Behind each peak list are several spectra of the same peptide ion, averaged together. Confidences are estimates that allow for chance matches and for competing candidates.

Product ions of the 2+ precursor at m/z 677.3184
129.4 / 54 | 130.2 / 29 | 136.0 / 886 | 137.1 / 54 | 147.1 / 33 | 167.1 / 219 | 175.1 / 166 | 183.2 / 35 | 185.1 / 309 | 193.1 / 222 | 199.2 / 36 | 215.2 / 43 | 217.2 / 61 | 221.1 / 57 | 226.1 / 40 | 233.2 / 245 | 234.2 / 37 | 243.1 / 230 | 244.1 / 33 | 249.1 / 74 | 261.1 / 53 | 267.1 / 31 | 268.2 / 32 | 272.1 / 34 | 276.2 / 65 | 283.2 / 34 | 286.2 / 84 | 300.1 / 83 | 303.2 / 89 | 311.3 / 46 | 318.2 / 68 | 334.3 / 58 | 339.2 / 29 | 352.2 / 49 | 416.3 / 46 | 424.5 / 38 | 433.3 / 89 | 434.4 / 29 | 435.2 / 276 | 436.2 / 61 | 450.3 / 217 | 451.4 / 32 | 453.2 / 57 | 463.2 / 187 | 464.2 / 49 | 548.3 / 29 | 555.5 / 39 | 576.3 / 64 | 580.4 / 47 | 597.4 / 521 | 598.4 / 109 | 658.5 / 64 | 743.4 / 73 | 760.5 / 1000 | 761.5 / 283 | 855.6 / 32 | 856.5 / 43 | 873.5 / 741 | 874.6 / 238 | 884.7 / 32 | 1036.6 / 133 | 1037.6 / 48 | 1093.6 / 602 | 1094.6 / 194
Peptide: EMGYLYFFQR
How sure: very high, 99%
Modified residues: none
Formula: C65H88N14O16S
Theoretical neutral mass: 1352.6223 Da
Assignments: {"immonium Y": 136.0, "y(1)": 175.1, "a(2)": 233.2, "b(2)-H2O": 243.1, "b(2)": 261.1, "y(2)-NH3": 286.2, "b(3)-H2O": 300.1, "y(2)": 303.2, "b(3)": 318.2, "y(3)-NH3": 433.3, "y(3)-NH3 M+1": 434.4, "y(3)": 450.3, "y(3) M+1": 451.4, "a(4)": 453.2, "b(4)-H2O": 463.2, "b(5)-H2O": 576.3, "y(4)-NH3": 580.4, "y(4)": 597.4, "y(4) M+1": 598.4, "y(5)-NH3": 743.4, "y(5)": 760.5, "y(5) M+1": 761.5, "y(6)-NH3": 856.5, "y(6)": 873.5, "y(6) M+1": 874.6, "y(7)": 1036.6, "y(7) M+1": 1037.6, "y(8)": 1093.6, "y(8) M+1": 1094.6}

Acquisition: The sample is from Zea mays. Ion dissociation was performed by HCD. The fragment scans are low resolution (about ±0.5 m/z).